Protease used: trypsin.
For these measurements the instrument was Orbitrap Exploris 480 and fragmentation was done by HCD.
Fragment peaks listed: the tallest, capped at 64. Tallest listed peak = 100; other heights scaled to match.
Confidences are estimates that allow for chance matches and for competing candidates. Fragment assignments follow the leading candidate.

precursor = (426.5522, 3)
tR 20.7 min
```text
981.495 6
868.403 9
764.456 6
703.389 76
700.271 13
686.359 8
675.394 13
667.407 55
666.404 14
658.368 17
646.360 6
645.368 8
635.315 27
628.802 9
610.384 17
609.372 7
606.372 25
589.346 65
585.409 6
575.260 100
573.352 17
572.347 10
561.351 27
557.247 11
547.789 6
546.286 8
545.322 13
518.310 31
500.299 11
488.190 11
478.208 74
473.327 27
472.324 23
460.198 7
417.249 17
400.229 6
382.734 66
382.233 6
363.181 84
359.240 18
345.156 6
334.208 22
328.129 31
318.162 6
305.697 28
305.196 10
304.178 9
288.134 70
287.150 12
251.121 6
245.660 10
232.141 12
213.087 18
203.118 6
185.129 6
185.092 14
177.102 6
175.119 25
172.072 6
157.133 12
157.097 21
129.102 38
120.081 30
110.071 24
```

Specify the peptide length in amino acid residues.
Its length is 11 residues.

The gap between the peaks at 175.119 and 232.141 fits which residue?
Gap of 57.022 observed, consistent with residue mass 57.021 for glycine (G).

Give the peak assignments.
imm(F) (120.081) | y1 (175.119) | int(PD-CO) (185.092) | int(PD) (213.087) | y2 (232.141) | b2-NH3 (287.150) | y5 2+ (288.134) | b2 (304.178) | y6 2+ (345.156) | y3 (363.181) | y4-H2O (460.198) | y4 (478.208) | b4-H2O (500.299) | b4 (518.310) | y5-H2O (557.247) | a5 (561.351) | y5 (575.260) | b5 (589.346) | a6 (675.394) | b6-NH3 (686.359) | b6 (703.389)

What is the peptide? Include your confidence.
1. FRLTANPDMGR (high, 99%)

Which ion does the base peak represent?
The ion y5 accounts for m/z 575.260: the last 5 residues (PDMGR), charge 1+.

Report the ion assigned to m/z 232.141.
m/z 232.141 represents y2, namely the last 2 residues (GR), charge 1+.